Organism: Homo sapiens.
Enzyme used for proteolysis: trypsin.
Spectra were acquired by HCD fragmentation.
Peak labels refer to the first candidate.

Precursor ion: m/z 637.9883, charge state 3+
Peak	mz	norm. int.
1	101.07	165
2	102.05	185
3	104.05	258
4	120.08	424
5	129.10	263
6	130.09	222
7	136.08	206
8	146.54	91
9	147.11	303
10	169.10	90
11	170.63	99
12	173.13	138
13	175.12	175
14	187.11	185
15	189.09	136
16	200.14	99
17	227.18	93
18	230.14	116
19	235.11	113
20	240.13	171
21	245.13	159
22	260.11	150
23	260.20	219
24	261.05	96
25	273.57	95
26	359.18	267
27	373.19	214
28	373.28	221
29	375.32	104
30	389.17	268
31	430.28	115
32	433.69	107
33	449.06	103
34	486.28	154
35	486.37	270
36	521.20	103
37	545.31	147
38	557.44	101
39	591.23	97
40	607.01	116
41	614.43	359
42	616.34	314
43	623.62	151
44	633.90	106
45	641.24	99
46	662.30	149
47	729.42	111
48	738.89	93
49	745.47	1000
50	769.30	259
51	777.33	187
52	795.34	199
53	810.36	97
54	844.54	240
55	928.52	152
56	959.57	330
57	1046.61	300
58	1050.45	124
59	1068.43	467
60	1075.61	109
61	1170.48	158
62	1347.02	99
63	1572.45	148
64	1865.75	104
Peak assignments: 101.07 Imm-Q, 102.05 a1, 104.05 Imm-M, 120.08 Imm-F, 129.10 y1-H2O, 130.09 y1-NH3, 147.11 y1, 227.18 int LL, 240.13 b2-H2O, 260.11 int MQ, 260.20 y2, 359.18 int VMQ, 373.19 int MQL, 373.28 y3, 389.17 b6-H2O²⁺, 433.69 b7²⁺, 486.37 y4, 614.43 y5, 662.30 b5-H2O, 745.47 y6, 777.33 b6-H2O, 795.34 b6, 844.54 y7, 959.57 y8, 1046.61 y9, 1068.43 b9
First choice: EKFM[Oxidation]QDASDVMQLLLK
P(correct): 0.99
Mods: oxidation on M4 | Elemental formula: C83H138N20O27S2 | Cleavages seen: 10 of 15 | Taxon: Homo sapiens